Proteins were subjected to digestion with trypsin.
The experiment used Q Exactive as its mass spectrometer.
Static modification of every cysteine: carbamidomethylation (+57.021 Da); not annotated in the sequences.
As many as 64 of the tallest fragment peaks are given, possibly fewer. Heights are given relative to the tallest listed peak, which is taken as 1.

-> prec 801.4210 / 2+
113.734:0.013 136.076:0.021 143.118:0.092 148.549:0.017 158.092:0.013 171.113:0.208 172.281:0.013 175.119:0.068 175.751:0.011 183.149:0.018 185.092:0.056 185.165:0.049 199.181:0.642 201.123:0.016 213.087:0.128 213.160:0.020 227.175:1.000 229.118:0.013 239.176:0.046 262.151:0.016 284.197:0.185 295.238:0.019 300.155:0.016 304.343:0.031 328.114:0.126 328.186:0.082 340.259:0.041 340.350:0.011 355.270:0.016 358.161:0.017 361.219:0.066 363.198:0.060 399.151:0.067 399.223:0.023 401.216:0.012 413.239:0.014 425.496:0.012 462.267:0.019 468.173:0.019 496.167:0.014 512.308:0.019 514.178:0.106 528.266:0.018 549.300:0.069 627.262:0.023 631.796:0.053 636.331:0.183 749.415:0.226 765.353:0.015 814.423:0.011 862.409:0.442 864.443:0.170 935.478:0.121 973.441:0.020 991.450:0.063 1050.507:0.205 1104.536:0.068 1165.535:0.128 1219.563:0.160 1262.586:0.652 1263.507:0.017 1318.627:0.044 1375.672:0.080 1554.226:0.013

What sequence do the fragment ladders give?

In neutral form, the 2+ precursor at m/z 801.4210 has a mass of 1600.827 Da.

Series: y; read from: C-terminus; start: water plus a proton (19.018):
y1 175.119: +156.101 = R
y2 262.151: +87.032 = S
y3 363.198: +101.047 = T
y4 462.267: +99.069 = V
y5 549.300: +87.033 = S
y6 636.331: +87.031 = S
y7 749.415: +113.084 = L/I
y8 864.443: +115.028 = D
y9 935.478: +71.035 = A
y10 1050.507: +115.029 = D
y11 1165.535: +115.028 = D
y12 1262.586: +97.051 = P
y13 1375.672: +113.086 = L/I
From the last y ion to the intact peptide (MH+): 226.16 = possibly L/I + L/I

b ladder from the N-terminus, baseline proton = 1.007:
b2 227.175: +226.168 = possibly L/I + L/I
b3 340.259: +113.084 = L/I

So far the sequence reads [226.168 Da]LPDDADLSSVTSR, with masses in place of the unread parts. Leu and Ile weigh the same, so both are written L.

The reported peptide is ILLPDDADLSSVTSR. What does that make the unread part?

IL accounts for the 226.168 gap (calc. 226.168).
Whole peptide: calculated 1600.831 Da, measured 1600.827.

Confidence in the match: high, 99%
Interpreted peaks: {"158.09": "y1-NH3+", "175.12": "y1+", "185.09": "int(PD-CO)", "199.18": "a2+", "201.12": "int(LS)", "213.09": "int(PD)", "227.18": "b2+", "229.12": "int(DL)", "262.15": "y2+", "300.16": "int(ADL)", "328.11": "int(PDD)", "340.26": "b3+", "363.20": "y3+", "399.15": "int(PDDA)", "462.27": "y4+", "514.18": "int(PDDAD)", "549.30": "y5+", "627.26": "int(PDDADL)", "631.80": "y12++", "636.33": "y6+", "749.42": "y7+", "864.44": "y8+", "935.48": "y9+", "1050.51": "y10+", "1165.54": "y11+", "1262.59": "y12+", "1375.67": "y13+"}
Likely interfering peptide: AVLVDLEPGTMDSVR (2+), giving b2+ 171.11, b3+ 284.20, y3+ 361.22, y7+ 765.35, y8+ 862.41, y9+ 991.45, y10+ 1104.54, y11+ 1219.56, y12+ 1318.63